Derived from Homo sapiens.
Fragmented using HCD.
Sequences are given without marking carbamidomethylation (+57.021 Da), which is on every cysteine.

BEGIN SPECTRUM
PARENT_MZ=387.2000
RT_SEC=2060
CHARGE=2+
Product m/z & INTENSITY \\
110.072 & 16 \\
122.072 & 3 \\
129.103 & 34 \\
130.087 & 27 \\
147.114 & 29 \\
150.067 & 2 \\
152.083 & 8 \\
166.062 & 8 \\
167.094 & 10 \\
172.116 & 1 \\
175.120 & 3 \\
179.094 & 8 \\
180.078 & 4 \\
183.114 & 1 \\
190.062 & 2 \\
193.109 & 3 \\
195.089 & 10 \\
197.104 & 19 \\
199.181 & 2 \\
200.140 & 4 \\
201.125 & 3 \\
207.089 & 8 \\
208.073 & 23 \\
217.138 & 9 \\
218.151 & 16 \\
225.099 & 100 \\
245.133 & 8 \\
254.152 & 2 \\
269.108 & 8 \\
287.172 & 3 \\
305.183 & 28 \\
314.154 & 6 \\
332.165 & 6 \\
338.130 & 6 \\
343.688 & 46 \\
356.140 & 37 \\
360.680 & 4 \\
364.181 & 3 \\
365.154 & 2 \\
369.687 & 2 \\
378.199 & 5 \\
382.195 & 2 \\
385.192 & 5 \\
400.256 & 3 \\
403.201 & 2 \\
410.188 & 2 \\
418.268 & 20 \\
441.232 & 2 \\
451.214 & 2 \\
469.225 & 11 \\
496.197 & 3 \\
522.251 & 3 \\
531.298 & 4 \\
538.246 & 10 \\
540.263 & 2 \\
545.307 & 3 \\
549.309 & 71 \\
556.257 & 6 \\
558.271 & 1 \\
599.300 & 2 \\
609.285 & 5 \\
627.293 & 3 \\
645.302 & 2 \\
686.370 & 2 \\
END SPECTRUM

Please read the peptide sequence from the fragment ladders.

The 2+ precursor ion, m/z 387.2000, has neutral mass 772.385 Da.

y ladder, starting at 19.018 for water plus a proton, read from the C-terminus:
y1 147.114: +128.096 = K
y2 218.151: +71.037 = A
y3 305.183: +87.032 = S
y4 418.268: +113.085 = L/I
y5 549.309: +131.041 = M
y6 686.370: +137.061 = H
Last y ion to MH+: 87.02 = S

b ions in order from the N-terminus, measured from a proton (1.007):
b2 225.099: +224.092 = a gap that fits H + S (order open)
b3 356.140: +131.041 = M
b4 469.225: +113.085 = L/I
b5 556.257: +87.032 = S
b6 627.293: +71.036 = A
Remaining mass between the last b ion and MH+ - H2O: 128.09 = K

So the match is SHMLSAK, and its mass works out to 772.390 Da. The mass differences alone cannot distinguish L from I.

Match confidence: strong, 90%
Matched peaks:
y1: 147.11
y2: 218.15
y3: 305.18
y4: 418.27
y5: 549.31
y6: 686.37
y6++: 343.69
b2: 225.10
b3: 356.14
b4: 469.23
b5: 556.26
b6: 627.29
b6++: 314.15
y1-H2O: 129.10
y1-NH3: 130.09
y2-H2O: 200.14
y2-NH3: 201.13
y3-H2O: 287.17
y4-H2O: 400.26
y5-H2O: 531.30
b2-H2O: 207.09
b3-H2O: 338.13
b4-H2O: 451.21
b5-H2O: 538.25
b6-H2O: 609.29
a2: 197.10
a4: 441.23
a6: 599.30
precursor-H2O++: 378.20
int(ML-CO): 217.14
int(ML): 245.13
int(HM): 269.11
int(MLS): 332.17
int(HML): 382.20
int(MLSA): 403.20
immonium H: 110.07